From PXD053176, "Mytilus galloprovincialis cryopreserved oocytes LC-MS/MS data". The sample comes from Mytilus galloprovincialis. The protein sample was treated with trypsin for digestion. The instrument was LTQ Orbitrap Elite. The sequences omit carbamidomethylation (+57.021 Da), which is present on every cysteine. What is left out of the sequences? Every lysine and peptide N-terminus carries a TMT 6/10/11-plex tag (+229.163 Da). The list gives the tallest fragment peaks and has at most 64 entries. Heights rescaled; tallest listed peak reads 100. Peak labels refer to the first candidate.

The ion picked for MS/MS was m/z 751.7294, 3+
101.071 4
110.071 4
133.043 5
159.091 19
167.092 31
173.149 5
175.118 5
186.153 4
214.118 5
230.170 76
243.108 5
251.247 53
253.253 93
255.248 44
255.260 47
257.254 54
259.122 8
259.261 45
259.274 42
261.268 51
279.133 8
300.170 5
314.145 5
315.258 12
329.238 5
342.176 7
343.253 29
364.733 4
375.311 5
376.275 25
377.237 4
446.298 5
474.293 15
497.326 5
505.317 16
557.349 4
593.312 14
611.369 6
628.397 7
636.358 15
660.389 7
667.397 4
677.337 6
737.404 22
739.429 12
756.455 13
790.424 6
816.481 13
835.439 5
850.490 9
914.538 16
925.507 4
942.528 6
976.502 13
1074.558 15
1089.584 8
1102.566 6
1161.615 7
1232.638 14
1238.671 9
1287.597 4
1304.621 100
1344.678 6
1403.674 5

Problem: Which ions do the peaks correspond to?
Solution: 376.275 y1, 505.317 y2, 636.358 y3, 737.404 y4, 850.490 y5, 628.397 b3, 756.455 b4, 942.528 b5, 1102.566 b6, 1304.621 b8, 611.369 b3-NH3, 739.429 b4-NH3, 925.507 b5-NH3, 1287.597 b8-NH3, 914.538 a5, 101.071 imm Q, 133.043 imm C(cam), 159.091 imm W, 230.170 whole tag

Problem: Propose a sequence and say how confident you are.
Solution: RLEQWCSDVLTMEK, 99%

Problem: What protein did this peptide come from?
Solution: 26S proteasome non-ATPase regulatory subunit 13 (MGAL_10B048711, A0A8B6FUG8), residues 354 to 367 (not unique: other genes encoding it, 1).